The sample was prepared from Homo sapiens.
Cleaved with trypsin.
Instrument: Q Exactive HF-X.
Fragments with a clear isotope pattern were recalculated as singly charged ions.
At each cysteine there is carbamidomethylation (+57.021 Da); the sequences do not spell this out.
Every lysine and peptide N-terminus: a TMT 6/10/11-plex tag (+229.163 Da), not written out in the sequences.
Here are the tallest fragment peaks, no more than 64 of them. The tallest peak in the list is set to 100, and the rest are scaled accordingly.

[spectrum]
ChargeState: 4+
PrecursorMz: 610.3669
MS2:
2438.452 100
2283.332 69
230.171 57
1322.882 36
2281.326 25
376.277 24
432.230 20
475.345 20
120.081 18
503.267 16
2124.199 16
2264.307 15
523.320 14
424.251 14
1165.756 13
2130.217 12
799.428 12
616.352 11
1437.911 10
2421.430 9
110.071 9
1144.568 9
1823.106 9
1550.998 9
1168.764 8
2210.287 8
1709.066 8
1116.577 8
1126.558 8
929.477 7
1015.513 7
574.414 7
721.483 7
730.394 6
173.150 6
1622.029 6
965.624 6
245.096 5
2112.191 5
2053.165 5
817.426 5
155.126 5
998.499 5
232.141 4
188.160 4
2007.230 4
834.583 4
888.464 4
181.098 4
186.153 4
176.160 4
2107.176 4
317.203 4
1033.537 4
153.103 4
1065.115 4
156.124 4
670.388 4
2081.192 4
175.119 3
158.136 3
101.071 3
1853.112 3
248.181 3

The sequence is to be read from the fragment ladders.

At charge 4+, a precursor m/z of 610.3669 gives a neutral mass of 2437.438 Da.

y ladder from the C-terminus, baseline water + proton = 19.018:
y1 376.277: +357.259 = K(+229.16)
y3 834.583: +458.306 = maybe K(+229.16) + T; order not shown
y4 965.624: +131.041 = M
y5 1322.882: +357.258 = K(+229.16)
y6 1437.911: +115.029 = D
y7 1550.998: +113.087 = L/I
y8 1622.029: +71.031 = A
y9 1709.066: +87.037 = S
y10 1823.106: +114.040 = N
y12 2007.230: +184.124 = maybe A + L/I; order not shown
From the end of the y ladder to the whole peptide (MH+): 431.22 = maybe D + S, after taking off the terminal +229.16; order not shown

The b series goes from the N-terminus, and its starting value is a proton (1.007):
b1 317.203: +316.196 = S with the terminal +229.16
b2 432.230: +115.027 = D
b3 503.267: +71.037 = A
b4 616.352: +113.085 = L/I
b5 730.394: +114.042 = N
b6 817.426: +87.032 = S
b7 888.464: +71.038 = A
b9 1116.577: +228.113 = maybe D + L/I, or E + V, or M + P; order not shown

What the steps support is SDALNSALDKM[458.306]K; they leave the rest open. I and L are not distinguished.

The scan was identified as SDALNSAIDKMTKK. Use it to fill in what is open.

TK[+229.1629] accounts for the 458.306 gap (calc. 458.306).
Calculated mass 2437.439 Da; observed 2437.438 Da.

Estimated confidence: 0.99
Matched peaks:
| m/z | ion |
|---|---|
| 230.171 | whole tag |
| 317.203 | b1 |
| 376.277 | y1 |
| 432.230 | b2 |
| 503.267 | b3 |
| 616.352 | b4 |
| 730.394 | b5 |
| 817.426 | b6 |
| 834.583 | y3 |
| 888.464 | b7 |
| 965.624 | y4 |
| 1116.577 | b9 |
| 1322.882 | y5 |
| 1437.911 | y6 |
| 1550.998 | y7 |
| 1622.029 | y8 |
| 1709.066 | y9 |
| 1823.106 | y10 |
| 2007.230 | y12 |
| 2438.452 | prec |